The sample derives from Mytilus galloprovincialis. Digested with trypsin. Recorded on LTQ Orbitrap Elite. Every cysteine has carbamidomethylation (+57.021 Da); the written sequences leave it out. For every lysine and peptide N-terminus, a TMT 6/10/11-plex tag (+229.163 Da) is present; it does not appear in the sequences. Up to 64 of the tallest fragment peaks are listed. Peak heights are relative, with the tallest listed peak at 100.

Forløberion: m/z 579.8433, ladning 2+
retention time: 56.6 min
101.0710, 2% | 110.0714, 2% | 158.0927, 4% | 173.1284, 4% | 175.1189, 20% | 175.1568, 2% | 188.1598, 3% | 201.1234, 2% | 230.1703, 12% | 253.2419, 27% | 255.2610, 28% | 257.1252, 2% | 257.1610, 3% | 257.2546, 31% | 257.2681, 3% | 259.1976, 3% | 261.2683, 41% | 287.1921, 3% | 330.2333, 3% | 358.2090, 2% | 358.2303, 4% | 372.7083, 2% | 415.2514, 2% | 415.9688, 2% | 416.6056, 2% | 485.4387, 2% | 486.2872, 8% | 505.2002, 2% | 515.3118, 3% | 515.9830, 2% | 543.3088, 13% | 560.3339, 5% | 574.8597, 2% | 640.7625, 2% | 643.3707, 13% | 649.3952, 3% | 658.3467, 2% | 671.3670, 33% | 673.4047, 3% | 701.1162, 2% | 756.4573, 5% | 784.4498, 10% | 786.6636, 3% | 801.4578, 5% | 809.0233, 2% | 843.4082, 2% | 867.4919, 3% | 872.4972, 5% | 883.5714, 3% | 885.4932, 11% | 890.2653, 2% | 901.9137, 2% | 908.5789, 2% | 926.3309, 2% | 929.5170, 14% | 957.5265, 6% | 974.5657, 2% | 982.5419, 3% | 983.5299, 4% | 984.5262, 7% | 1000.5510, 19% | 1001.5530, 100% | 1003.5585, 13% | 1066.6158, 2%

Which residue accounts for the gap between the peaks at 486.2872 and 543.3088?
The gap amounts to 57.0216; the matching residue is glycine (G) at residue mass 57.0215.

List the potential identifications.
GAGAGQLTVR
Estimated confidence: very strong, 99%

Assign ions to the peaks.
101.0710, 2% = Q immonium | 110.0714, 2% = ? | 158.0927, 4% = y1-NH3 | 173.1284, 4% = ? | 175.1189, 20% = y1 | 175.1568, 2% = ? | 188.1598, 3% = ? | 201.1234, 2% = ? | 230.1703, 12% = intact tag | 253.2419, 27% = ? | 255.2610, 28% = ? | 257.1252, 2% = AGQ internal | 257.1610, 3% = y2-NH3 | 257.2546, 31% = ? | 257.2681, 3% = ? | 259.1976, 3% = a1 | 261.2683, 41% = ? | 287.1921, 3% = b1 | 330.2333, 3% = a2 | 358.2090, 2% = y3-NH3 | 358.2303, 4% = b2 | 372.7083, 2% = ? | 415.2514, 2% = b3 | 415.9688, 2% = ? | 416.6056, 2% = ? | 485.4387, 2% = ? | 486.2872, 8% = b4 | 505.2002, 2% = ? | 515.3118, 3% = a5 | 515.9830, 2% = ? | 543.3088, 13% = b5 | 560.3339, 5% = ? | 574.8597, 2% = ? | 640.7625, 2% = ? | 643.3707, 13% = a6 | 649.3952, 3% = ? | 658.3467, 2% = ? | 671.3670, 33% = b6 | 673.4047, 3% = y6 | 701.1162, 2% = ? | 756.4573, 5% = a7 | 784.4498, 10% = b7 | 786.6636, 3% = ? | 801.4578, 5% = y8 | 809.0233, 2% = ? | 843.4082, 2% = ? | 867.4919, 3% = b8-H2O | 872.4972, 5% = y9 | 883.5714, 3% = ? | 885.4932, 11% = b8 | 890.2653, 2% = ? | 901.9137, 2% = ? | 908.5789, 2% = ? | 926.3309, 2% = ? | 929.5170, 14% = ? | 957.5265, 6% = ? | 974.5657, 2% = ? | 982.5419, 3% = ? | 983.5299, 4% = ? | 984.5262, 7% = ? | 1000.5510, 19% = ? | 1001.5530, 100% = ? | 1003.5585, 13% = ? | 1066.6158, 2% = ?

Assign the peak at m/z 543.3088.
The peak at m/z 543.3088 is assigned to b5, which represents the first 5 residues (GAGAG), charge 1+.